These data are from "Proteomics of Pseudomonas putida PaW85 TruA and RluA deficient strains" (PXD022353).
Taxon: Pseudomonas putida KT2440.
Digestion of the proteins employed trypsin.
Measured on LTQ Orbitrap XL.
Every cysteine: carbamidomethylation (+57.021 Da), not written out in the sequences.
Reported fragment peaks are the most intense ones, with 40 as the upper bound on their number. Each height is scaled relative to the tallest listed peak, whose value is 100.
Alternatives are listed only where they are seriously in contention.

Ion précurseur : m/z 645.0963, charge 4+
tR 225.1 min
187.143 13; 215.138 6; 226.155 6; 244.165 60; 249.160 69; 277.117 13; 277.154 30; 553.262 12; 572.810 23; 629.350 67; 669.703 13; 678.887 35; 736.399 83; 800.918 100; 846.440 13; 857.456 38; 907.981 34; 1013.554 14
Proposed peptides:
1. LYFEPLTLEDVLEVCRVEKPK	0.99
PTMs: only the fixed ones | Formula: C118H189N27O35S | Explained intensity: 96% | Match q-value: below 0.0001 | Protein: Carbamoyl phosphate synthase large chain (carB, Q88DU6) | Position in protein: 615-635 | Observed mass: 2576.356 Da
Ions assigned:
LT-CO internal: 187.143
LT internal: 215.138
y2-H2O: 226.155
y2: 244.165
a2: 249.160
FE internal: 277.117
b2: 277.154
b4: 553.262
y9 2+: 572.810
y10 2+: 629.350
y11 2+: 678.887
y12 2+: 736.399
y13 2+: 800.918
b7-H2O: 846.440
y14 2+: 857.456
y15 2+: 907.981